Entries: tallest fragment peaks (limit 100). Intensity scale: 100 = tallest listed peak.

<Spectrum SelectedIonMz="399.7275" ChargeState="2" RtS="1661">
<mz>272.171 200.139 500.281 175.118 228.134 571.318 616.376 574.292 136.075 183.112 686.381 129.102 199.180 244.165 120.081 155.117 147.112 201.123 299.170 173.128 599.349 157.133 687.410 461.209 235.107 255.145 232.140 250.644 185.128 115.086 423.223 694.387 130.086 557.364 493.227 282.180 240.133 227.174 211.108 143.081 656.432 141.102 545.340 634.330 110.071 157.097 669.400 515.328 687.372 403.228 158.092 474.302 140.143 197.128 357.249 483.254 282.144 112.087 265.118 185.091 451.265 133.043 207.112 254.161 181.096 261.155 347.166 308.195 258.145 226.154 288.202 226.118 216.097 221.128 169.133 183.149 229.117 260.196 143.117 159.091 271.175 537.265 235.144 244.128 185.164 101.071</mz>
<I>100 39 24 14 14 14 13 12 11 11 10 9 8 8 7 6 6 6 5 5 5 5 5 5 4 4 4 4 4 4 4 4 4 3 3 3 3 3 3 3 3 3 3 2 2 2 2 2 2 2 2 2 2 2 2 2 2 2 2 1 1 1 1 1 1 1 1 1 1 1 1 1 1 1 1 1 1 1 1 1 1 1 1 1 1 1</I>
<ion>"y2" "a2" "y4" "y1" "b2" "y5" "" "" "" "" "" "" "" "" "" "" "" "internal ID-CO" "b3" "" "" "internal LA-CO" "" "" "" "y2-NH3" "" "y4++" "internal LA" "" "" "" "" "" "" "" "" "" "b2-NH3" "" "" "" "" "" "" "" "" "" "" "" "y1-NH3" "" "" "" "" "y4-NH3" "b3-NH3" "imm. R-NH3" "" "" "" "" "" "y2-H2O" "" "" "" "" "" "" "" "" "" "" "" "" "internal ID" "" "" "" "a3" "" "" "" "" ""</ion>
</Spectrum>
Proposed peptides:
- NLAIDPR [0.90]
Modifications: none
Elemental formula: C34H59N11O11
Calculated monoisotopic mass: 797.4396 Da
Error: +1.1 ppm
Bonds covered: 4 of 6
Protein match: Uncharacterized protein LOC116290008 (LOC116290008, A0A6P8H8T6)
Residues: 1513-1519
Observed mass: 797.440 Da
Order not fixed by the main ion series: N1-L2, I4-D5

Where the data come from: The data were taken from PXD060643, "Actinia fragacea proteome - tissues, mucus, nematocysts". This one is from Actinia fragacea. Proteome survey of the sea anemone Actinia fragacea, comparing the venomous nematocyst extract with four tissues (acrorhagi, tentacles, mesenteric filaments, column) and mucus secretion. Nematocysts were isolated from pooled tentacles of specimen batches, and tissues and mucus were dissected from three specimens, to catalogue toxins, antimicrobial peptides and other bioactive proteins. Experimental condition: material: nematocysts; extract: SDT buffer protein extract, trypsin digest. The protein sample was treated with trypsin for digestion. Mass spectrometer used: Q Exactive HF.